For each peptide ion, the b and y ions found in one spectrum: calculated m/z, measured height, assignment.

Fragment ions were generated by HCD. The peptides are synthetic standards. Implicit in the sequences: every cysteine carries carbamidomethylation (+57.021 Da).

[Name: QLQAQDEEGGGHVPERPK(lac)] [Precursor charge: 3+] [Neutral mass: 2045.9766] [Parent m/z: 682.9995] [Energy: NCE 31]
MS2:
• x: 110.0706 int: 168 assignment: y1^2+
• x: 219.1339 int: 14 assignment: y1
• x: 242.1499 int: 175 assignment: b2
• x: 349.6952 int: 6 assignment: y5^2+
• x: 370.2085 int: 86 assignment: b3
• x: 399.2294 int: 15 assignment: y6^2+
• x: 441.2456 int: 12 assignment: b4
• x: 496.2696 int: 29 assignment: y8^2+
• x: 553.2911 int: 54 assignment: y10^2+
• x: 601.3304 int: 82 assignment: y4
• x: 617.8124 int: 62 assignment: y11^2+
• x: 682.3337 int: 173 assignment: y12^2+
• x: 684.3311 int: 999 assignment: b6
• x: 698.3832 int: 924 assignment: y5
• x: 739.8472 int: 241 assignment: y13^2+
• x: 797.4516 int: 117 assignment: y6
• x: 803.8764 int: 166 assignment: y14^2+
• x: 813.3737 int: 9 assignment: b7
• x: 839.3950 int: 437 assignment: y15^2+
• x: 903.4243 int: 213 assignment: y16^2+
• x: 959.9663 int: 44 assignment: y17^2+
• x: 991.5320 int: 11 assignment: y8
• x: 1048.5535 int: 54 assignment: y9
• x: 1105.5748 int: 46 assignment: y10
• x: 1234.6174 int: 11 assignment: y11
• x: 1478.6870 int: 2 assignment: y13
END

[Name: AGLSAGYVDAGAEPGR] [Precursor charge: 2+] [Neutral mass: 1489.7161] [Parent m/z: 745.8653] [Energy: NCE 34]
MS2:
• x: 129.0659 int: 46 assignment: b2
• x: 175.1190 int: 206 assignment: y1
• x: 232.1404 int: 19 assignment: y2
• x: 242.1499 int: 165 assignment: b3
• x: 329.1819 int: 240 assignment: b4
• x: 329.1932 int: 344 assignment: y3
• x: 400.2191 int: 40 assignment: b5
• x: 457.2405 int: 206 assignment: b6
• x: 458.2358 int: 98 assignment: y4
• x: 529.2729 int: 38 assignment: y5
• x: 586.2944 int: 248 assignment: y6
• x: 620.3038 int: 39 assignment: b7
• x: 657.3315 int: 577 assignment: y7
• x: 772.3584 int: 646 assignment: y8
• x: 871.4268 int: 611 assignment: y9
• x: 1034.4901 int: 282 assignment: y10
• x: 1091.5116 int: 999 assignment: y11
• x: 1162.5375 int: 349 assignment: b13
• x: 1162.5487 int: 349 assignment: y12
• x: 1249.5808 int: 300 assignment: y13
END

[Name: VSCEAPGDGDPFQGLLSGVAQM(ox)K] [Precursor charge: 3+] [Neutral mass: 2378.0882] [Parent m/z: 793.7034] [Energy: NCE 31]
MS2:
• x: 147.1128 int: 481 assignment: y1
• x: 187.1077 int: 149 assignment: b2
• x: 294.1482 int: 173 assignment: y2
• x: 422.2068 int: 357 assignment: y3
• x: 493.2439 int: 999 assignment: y4
• x: 574.3106 int: 61 assignment: y11^2+
• x: 592.3123 int: 186 assignment: y5
• x: 649.3338 int: 562 assignment: y6
• x: 696.3712 int: 115 assignment: y13^2+
• x: 736.3658 int: 989 assignment: y7
• x: 816.3193 int: 53 assignment: b8
• x: 849.4499 int: 230 assignment: y8
• x: 916.9460 int: 111 assignment: y18^2+
• x: 952.4645 int: 83 assignment: y19^2+
• x: 962.5339 int: 49 assignment: y9
• x: 1019.5554 int: 905 assignment: y10
• x: 1147.6140 int: 112 assignment: y11
• x: 1391.7351 int: 250 assignment: y13
END